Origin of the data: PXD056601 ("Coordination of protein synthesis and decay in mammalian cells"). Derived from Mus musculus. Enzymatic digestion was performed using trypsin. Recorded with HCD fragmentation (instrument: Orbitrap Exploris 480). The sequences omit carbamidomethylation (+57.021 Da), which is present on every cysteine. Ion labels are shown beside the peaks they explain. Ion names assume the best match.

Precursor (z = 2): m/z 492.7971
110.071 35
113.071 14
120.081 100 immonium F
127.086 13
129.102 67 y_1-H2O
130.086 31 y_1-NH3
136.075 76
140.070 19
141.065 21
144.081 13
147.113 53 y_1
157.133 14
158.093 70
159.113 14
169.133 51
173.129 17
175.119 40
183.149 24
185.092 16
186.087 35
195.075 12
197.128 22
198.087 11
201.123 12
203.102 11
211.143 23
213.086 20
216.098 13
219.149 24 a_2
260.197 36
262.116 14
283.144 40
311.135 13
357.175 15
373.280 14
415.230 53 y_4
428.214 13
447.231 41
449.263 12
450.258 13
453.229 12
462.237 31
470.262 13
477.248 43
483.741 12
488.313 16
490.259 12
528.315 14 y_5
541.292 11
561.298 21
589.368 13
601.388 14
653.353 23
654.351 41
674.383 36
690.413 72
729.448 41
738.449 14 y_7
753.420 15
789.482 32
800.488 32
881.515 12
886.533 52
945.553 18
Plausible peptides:
1. FVPLLPGNK - confident, 99%
Modifications: none
Mass error: -0.8 ppm
Intensity explained: 20%
Bonds covered: 4 of 8
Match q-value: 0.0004
Organism: Mus musculus
Precursor neutral mass: 983.580 Da
Order not fixed by the main ion series: F1-V2, P3-L4, P6-N8
Looks chimeric with: NAAGALDLLK [z=2] - b_2 at 186.087 | y_2 at 260.197 | y_3 at 373.280 | y_5 at 601.388 | y_7 at 729.448 | y_8 at 800.488